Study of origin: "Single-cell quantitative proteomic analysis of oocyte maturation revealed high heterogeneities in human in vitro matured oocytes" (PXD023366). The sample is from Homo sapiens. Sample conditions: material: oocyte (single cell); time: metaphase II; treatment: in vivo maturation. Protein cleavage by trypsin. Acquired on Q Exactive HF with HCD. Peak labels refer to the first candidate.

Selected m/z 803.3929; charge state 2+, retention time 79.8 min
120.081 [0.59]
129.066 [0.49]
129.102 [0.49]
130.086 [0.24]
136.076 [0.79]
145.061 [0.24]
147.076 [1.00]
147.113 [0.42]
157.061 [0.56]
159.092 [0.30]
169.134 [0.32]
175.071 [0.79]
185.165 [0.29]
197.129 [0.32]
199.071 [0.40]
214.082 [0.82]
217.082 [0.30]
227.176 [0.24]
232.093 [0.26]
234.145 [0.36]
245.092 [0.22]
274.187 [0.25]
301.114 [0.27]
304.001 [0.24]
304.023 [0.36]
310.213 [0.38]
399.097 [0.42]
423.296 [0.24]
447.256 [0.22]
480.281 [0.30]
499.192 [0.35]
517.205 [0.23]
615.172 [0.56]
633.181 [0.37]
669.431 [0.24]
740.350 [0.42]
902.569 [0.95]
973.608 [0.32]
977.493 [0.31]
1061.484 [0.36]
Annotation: imm(F) = 120.081, y1-H2O = 129.102, y1-NH3 = 130.086, y1 = 147.113, y2 = 234.145, internal-PVI = 310.213, b4-H2O = 399.097, internal-PVII = 423.296, internal-IFVS = 447.256, y4 = 480.281, b6-H2O = 615.172, b6 = 633.181, internal-PVIIFV = 669.431, y8 = 902.569, y9 = 973.608
Leading candidate: C(pyrocam)GSEDTAPVIIFVSK [0.35]
Observed mass: 1604.771 Da